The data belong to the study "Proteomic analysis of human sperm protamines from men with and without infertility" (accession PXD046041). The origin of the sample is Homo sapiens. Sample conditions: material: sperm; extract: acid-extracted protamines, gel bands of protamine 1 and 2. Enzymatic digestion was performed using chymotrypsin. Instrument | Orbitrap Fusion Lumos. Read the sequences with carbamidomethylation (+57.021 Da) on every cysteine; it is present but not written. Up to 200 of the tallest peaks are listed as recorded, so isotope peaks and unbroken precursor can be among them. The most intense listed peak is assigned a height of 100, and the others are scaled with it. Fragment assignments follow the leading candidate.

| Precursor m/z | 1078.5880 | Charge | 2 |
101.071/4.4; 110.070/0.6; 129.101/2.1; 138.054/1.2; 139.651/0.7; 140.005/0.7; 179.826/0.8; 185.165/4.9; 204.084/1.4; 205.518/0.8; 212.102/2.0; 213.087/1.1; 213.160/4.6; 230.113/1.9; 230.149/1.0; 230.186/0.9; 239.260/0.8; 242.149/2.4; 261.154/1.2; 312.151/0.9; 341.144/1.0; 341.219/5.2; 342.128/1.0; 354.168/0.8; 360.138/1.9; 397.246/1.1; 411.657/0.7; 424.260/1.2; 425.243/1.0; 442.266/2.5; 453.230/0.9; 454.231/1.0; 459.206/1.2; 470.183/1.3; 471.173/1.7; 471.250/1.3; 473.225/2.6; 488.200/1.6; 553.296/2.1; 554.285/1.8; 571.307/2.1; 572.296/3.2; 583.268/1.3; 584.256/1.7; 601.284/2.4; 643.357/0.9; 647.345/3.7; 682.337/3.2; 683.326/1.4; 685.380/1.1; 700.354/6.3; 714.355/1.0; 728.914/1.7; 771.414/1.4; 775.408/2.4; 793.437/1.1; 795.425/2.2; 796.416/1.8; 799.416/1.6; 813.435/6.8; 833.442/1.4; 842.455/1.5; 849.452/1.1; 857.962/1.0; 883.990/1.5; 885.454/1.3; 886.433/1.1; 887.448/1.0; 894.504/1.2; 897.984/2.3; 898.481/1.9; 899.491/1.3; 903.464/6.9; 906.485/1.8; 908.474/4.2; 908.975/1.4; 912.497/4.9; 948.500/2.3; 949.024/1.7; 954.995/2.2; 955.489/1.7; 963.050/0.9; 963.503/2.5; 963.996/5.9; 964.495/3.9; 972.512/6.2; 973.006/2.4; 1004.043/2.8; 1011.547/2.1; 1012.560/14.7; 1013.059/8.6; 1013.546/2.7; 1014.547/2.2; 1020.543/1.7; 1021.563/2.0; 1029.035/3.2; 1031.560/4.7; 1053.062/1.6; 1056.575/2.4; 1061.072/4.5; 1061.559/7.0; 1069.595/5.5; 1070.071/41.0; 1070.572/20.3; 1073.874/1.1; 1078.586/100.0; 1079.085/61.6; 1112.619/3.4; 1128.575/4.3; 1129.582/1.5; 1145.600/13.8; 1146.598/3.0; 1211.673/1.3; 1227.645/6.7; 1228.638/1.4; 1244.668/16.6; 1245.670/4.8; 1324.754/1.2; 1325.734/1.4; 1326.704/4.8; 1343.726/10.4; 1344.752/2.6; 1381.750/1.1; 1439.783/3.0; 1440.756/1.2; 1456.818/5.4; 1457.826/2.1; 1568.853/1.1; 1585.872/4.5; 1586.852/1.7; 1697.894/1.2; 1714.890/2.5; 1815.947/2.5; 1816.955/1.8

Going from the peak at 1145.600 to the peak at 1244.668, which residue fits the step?
The separation is 99.068, consistent with valine (V) at residue mass 99.068.

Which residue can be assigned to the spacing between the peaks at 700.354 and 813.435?
Between the peaks lies a gap of 113.081, matching leucine or isoleucine (L/I), for which the residue mass is 113.084.

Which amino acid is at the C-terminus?
N = asparagine.

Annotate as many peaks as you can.
1078.586  p++
1079.085  p++ iso1
1070.071  p-NH3++
1070.572  p-NH3++ iso1
1244.668  y10
1012.560  b17++
1145.600  y9
1343.726  y11
1013.059  b17++ iso1
903.464  y7
813.435  b7
1227.645  y10-NH3
700.354  b6
972.512  y16++
963.996  y16-NH3++
1069.595  p-H2O++
1456.818  y12
341.219  b3
185.165  a2
912.497  b8
1326.704  y11-NH3
1245.670  y10 iso1
1031.560  y8
213.160  b2
1585.872  y13
101.071  immonium Q
1128.575  y9-NH3
908.474  y15++
964.495  y16-NH3++ iso1
647.345  y5
682.337  b6-H2O
1029.035  y17++
1439.783  y12-NH3
1146.598  y9 iso1
1004.043  b17-NH3++
1013.546  y8-H2O
473.225  y4-H2O
1815.947  y15
442.266  b4
1714.890  y14
963.503  y16-H2O++
775.408  y6
242.149  internal LQ
973.006  y16++ iso1
897.984  b15++
948.500  b16++
1014.547  y8-H2O iso1
795.425  b7-H2O
553.296  b5-H2O
571.307  b5
1457.826  y12 iso1
212.102  internal QT-H2O
230.113  internal QT
360.138  internal TEE
898.481  b15++ iso1
1816.955  y15 iso1
796.416  b7-NH3
554.285  b5-NH3
1020.543  y17-NH3++
728.914  y12++
488.200  internal QTEE
1129.582  y9-NH3 iso1
1228.638  y10-NH3 iso1
1325.734  y11-H2O
683.326  b6-NH3
908.975  y15++ iso1
885.454  y7-H2O
1697.894  y14-NH3
424.260  b4-H2O
894.504  b8-H2O
261.154  y2
1568.853  y13-NH3
793.437  y13++
1381.750  b12
849.452  y14-NH3++
886.433  y7-NH3
230.149  internal TK
857.962  y14++
342.128  internal TEE-H2O
425.243  b4-NH3

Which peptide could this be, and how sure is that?
VLQTEELVVNKQQRETKN
Estimated confidence: 0.99

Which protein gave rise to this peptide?
Semenogelin-2 (SEMG2, Q02383), residues 195 to 212.